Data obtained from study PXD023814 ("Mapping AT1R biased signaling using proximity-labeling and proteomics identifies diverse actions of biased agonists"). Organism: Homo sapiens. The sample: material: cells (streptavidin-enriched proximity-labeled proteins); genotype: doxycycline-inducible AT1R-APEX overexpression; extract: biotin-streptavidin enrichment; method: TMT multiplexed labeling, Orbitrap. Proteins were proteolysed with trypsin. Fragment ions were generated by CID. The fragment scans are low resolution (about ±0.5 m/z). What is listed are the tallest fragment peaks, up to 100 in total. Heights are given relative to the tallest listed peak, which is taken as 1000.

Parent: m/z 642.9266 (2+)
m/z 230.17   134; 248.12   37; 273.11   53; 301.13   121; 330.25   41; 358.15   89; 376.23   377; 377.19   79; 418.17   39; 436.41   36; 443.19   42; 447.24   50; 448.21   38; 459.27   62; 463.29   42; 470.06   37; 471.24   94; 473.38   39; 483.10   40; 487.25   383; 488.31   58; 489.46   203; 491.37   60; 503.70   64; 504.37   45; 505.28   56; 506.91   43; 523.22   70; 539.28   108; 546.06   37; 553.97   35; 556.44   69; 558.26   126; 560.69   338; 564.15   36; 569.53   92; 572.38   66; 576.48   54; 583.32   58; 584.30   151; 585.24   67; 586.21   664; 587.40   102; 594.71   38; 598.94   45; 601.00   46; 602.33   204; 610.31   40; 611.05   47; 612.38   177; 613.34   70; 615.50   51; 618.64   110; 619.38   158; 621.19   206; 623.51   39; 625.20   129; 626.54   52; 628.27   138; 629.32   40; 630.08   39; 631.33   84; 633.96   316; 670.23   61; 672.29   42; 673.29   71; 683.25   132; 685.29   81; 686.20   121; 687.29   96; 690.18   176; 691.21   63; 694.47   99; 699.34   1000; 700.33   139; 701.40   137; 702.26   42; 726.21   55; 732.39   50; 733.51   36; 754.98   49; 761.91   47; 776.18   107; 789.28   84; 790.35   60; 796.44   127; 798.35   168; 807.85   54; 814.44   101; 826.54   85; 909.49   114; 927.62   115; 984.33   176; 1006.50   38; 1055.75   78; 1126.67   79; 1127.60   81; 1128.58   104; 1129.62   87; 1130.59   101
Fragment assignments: 376.23 y1 +K[TMT6plex]; 489.46 y2 +L; 602.33 y3 +L; 699.34 y4 +P; 798.35 y5 +V; 984.33 y6 +W; 301.13 b1 +[TMT6plex]-A; 487.25 b2 +W; 586.21 b3 +V; 683.25 b4 +P; 796.44 b5 +L; 909.49 b6 +L; 358.15 y1-H2O; 471.24 y2-H2O; 584.30 y3-H2O; 273.11 a1; 459.27 a2; 558.26 a3; 633.96 parent-H2O++; 377.19 y1 iso1; 488.31 b2 iso1; 587.40 b3 iso1; 700.33 y4 iso1
Ranked matches:
#1 [TMT6plex]-AWVPLLK[TMT6plex] - 99%
Mods: a TMT 6/10/11-plex tag on the N-terminus and a TMT 6/10/11-plex tag on K7; Elemental formula: C58[13C]8H107N11[15N]2O12; Theoretical neutral mass: 1283.8371 Da; Intensity explained: 46%; Taxon: Homo sapiens; Neutral mass: 1283.839 Da; Peptide ends: one end was not made by the enzyme